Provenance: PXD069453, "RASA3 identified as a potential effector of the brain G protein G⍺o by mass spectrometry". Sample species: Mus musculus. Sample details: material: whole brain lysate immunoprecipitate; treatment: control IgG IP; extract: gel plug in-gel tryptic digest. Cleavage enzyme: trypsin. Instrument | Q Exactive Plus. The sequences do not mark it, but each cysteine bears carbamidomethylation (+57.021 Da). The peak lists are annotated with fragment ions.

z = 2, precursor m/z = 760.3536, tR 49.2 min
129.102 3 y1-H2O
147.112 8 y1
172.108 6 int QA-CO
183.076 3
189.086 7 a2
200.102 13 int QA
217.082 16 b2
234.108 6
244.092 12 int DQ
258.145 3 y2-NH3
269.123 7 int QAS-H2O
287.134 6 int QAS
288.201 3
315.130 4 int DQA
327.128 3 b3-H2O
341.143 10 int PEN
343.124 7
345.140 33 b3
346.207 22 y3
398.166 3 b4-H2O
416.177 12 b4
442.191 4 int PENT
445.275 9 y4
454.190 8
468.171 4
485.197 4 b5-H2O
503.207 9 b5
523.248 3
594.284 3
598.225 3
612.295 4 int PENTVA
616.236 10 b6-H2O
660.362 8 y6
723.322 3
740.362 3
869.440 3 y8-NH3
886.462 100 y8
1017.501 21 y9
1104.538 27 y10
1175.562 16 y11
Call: TDQASMPENTVAQK
Chance of being right: 0.99
Chemical formula: C61H102N18O25S
Theoretical neutral mass: 1518.6984 Da
Matched intensity: 89%
Cleavages seen: 9 of 13
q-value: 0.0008
Organism: Mus musculus
Neutral mass: 1518.693 Da